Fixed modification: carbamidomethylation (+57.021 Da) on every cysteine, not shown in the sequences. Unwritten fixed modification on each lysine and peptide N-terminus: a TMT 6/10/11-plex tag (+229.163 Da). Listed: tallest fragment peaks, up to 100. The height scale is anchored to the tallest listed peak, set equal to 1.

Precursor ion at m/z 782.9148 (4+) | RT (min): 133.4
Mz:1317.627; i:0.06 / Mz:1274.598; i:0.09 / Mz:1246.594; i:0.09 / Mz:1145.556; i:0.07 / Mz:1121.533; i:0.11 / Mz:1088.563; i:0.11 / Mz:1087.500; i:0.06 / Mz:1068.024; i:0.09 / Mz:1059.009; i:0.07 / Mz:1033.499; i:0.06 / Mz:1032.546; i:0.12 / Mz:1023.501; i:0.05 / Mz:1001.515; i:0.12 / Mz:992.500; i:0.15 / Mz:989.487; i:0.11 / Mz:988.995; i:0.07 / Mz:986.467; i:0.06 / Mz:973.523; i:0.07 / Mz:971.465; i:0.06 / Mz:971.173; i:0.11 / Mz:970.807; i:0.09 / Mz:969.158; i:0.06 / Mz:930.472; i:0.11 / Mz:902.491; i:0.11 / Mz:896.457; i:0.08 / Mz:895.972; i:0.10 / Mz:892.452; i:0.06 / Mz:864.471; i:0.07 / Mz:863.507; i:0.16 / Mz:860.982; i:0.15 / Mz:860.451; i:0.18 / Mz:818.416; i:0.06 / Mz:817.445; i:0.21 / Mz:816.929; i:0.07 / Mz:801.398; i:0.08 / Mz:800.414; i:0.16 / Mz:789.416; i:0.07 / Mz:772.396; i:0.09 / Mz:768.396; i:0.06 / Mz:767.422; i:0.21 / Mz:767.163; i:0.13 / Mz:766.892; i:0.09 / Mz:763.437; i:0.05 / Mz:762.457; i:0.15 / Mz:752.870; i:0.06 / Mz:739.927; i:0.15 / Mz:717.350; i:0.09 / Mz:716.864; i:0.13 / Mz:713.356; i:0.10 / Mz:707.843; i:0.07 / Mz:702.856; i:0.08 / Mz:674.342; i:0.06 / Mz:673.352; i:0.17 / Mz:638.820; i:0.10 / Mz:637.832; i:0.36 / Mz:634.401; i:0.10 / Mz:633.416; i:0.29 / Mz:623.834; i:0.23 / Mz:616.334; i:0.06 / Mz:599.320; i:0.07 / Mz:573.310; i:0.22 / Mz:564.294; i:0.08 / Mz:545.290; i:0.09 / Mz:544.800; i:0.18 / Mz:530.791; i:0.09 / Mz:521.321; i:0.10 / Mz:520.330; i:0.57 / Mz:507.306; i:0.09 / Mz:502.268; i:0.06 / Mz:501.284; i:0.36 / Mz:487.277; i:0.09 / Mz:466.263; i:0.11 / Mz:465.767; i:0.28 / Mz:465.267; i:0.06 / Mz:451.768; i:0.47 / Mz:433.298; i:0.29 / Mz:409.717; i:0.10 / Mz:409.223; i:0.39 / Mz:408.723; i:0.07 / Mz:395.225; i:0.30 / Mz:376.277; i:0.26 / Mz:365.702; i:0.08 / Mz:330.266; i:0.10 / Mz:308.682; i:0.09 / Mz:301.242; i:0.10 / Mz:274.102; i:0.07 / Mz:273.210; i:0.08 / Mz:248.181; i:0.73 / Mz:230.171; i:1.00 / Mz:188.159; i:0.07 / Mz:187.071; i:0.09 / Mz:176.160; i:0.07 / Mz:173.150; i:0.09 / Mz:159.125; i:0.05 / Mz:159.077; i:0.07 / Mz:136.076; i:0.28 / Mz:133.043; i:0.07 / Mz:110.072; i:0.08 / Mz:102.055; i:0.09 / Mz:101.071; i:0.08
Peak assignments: 376.277 = y1 | 433.298 = y2 | 520.330 = y3 | 633.416 = y4 | 762.457 = y5 | 863.507 = y6 | 739.927 = y9 2+ | 800.414 = y19 3+ | 308.682 = b3 2+ | 365.702 = b4 2+ | 817.445 = b5 | 409.223 = b5 2+ | 465.767 = b6 2+ | 501.284 = b7 2+ | 544.800 = b8 2+ | 573.310 = b9 2+ | 637.832 = b10 2+ | 673.352 = b11 2+ | 716.864 = b12 2+ | 274.102 = SGE internal | 102.055 = E immonium | 230.171 = tag ion
Putative peptide: RTENSLASGEASAM(+15.99)KEETELSGK
Reliability: 99%
Mods: oxidation on M14 | Error: +0.8 ppm | Share of listed intensity explained: 41% | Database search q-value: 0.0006 | Protein match: Spliceosome associated factor 3, U4/U6 recycling protein (Sart3, Q9JLI8) | Taxon: Mus musculus

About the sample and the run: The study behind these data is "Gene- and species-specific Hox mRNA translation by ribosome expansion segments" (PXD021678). Sample: Mus musculus. The sample: strain: C3H/10T1/2; material: cell lysate; extract: 4xS1m aptamer RNA pulldown, RNase A eluate. The peptides result from digestion with trypsin. Instrument and fragmentation method: LTQ Orbitrap Elite, HCD.